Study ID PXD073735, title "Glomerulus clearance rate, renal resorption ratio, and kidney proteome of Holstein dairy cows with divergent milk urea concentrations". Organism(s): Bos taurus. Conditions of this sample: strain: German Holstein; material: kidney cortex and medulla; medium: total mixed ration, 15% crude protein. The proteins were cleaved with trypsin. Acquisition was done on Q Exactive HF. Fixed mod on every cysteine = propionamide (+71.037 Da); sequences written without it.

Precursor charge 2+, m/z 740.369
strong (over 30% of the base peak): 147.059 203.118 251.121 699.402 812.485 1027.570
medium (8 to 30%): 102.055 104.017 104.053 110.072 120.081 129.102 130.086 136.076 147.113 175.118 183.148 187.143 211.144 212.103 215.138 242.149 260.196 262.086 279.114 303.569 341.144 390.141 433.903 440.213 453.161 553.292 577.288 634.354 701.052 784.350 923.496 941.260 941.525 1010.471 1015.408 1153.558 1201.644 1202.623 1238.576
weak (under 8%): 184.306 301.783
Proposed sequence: FMCSQLPNEVLK
How sure: firm
Not ruled out: none found
Modified residues: only the fixed ones; Molecular formula: C65H106N16O19S2; Intensity explained: 58%; Bonds covered: 6 of 11; Taxon: Bos taurus; Precursor neutral mass: 1478.723 Da
Assignments:
147.113: y1
260.196: y2
699.402: y6
812.485: y7
1027.570: y9
279.114: b2
453.161: b3
129.102: y1-H2O
130.086: y1-NH3
251.121: a2
183.148: int. LP-CO
211.144: int. LP
212.103: int. PN
242.149: int. QL
262.086: int. CS
341.144: int. PNE
390.141: int. CSQ
440.213: int. PNEV
553.292: int. PNEVL
102.055: immonium E
104.053: immonium M
120.081: immonium F